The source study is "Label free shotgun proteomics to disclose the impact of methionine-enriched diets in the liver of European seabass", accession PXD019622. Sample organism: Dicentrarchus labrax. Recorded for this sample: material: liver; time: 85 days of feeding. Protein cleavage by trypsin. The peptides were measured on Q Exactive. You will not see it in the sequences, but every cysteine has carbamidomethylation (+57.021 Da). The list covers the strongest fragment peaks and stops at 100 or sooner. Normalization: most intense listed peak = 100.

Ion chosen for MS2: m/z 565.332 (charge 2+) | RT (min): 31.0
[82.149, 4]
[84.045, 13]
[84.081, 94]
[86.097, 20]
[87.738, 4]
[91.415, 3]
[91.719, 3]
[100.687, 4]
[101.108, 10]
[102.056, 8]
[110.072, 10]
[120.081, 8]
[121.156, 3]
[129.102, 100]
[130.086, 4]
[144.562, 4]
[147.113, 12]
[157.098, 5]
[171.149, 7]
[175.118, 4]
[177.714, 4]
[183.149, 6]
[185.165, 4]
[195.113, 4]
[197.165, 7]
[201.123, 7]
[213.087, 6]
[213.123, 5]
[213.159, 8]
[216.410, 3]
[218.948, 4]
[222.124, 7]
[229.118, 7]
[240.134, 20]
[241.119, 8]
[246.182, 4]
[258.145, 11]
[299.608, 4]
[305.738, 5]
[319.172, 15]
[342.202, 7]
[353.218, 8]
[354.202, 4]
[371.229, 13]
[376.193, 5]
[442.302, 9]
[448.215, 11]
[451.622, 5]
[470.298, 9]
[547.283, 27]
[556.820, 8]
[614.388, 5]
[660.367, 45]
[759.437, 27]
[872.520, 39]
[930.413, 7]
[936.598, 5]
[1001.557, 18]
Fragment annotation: [(84.045, "imm. E-H2O"), (84.081, "imm. K-NH3"), (86.097, "imm. L/I"), (101.108, "a1+"), (102.056, "imm. E"), (175.118, "y1+"), (185.165, "LV-CO internal"), (201.123, "VE-CO internal"), (213.159, "LV internal"), (229.118, "VE internal"), (240.134, "b2-H2O+"), (241.119, "b2-NH3+"), (258.145, "b2+"), (319.172, "y3+"), (342.202, "ELV internal"), (353.218, "b3-H2O+"), (354.202, "b3-NH3+"), (371.229, "b3+"), (442.302, "a4+"), (448.215, "y4+"), (470.298, "b4+"), (547.283, "y5+"), (556.820, "parent-NH3++"), (660.367, "y6+"), (759.437, "y7+"), (872.520, "y8+"), (1001.557, "y9+")]
Interpretation: KELVLVEGSR (almost certain, 99%)
Mods: none | Molecular formula: C49H88N14O16 | Calculated monoisotopic mass: 1128.6503 Da | Bonds covered: 8 of 9 | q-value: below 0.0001 | Observed mass: 1128.649 Da | Order not fixed by the main ion series: G8-S9